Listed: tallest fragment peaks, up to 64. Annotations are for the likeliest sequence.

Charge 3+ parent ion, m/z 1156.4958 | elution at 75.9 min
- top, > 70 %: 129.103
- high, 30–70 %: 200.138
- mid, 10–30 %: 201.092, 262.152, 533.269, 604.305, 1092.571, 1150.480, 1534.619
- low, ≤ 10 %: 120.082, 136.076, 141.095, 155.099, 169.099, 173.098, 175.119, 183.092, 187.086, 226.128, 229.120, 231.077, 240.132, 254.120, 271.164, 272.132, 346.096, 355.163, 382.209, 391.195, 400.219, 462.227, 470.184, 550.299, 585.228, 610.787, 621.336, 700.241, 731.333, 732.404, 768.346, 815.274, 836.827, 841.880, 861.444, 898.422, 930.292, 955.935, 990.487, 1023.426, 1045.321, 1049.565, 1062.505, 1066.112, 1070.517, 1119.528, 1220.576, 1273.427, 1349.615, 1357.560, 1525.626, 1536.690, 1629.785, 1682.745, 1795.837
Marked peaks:
175.119  y1
262.152  y2
391.195  y3
462.227  y4
533.269  y5
604.305  y6
732.404  y7
861.444  y8
990.487  y9
1119.528  y10
1220.576  y11
610.787  y11^2
1349.615  y12
768.346  y14^2
1682.745  y15
841.880  y15^2
1795.837  y16
898.422  y16^2
955.935  y17^2
1357.560  y24^2
400.219  b4
836.827  b16^2
1525.626  y28-H2O^2
382.209  b4-H2O
240.132  b5-H2O^2
550.299  b6-H2O
621.336  b7-H2O
169.099  int PA
200.138  int AK
229.120  int DI
355.163  int PAAD
120.082  Imm-F
Call: EAAKPAADDDDDDDIDLFGEETEEEKAAAESR
Confidence: very high
PTMs: none | Precursor mass error: +0.0 ppm | Share of listed intensity explained: 45% | Residues whose order the peaks leave open: E1-K4, P5-D8, D9-I15, G19-E20

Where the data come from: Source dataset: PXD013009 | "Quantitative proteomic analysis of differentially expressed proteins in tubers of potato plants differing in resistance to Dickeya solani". The sample is from Solanum tuberosum. Experimental condition: material: tuber tissue. Digestion of the proteins employed trypsin. Analysis was carried out on Q Exactive.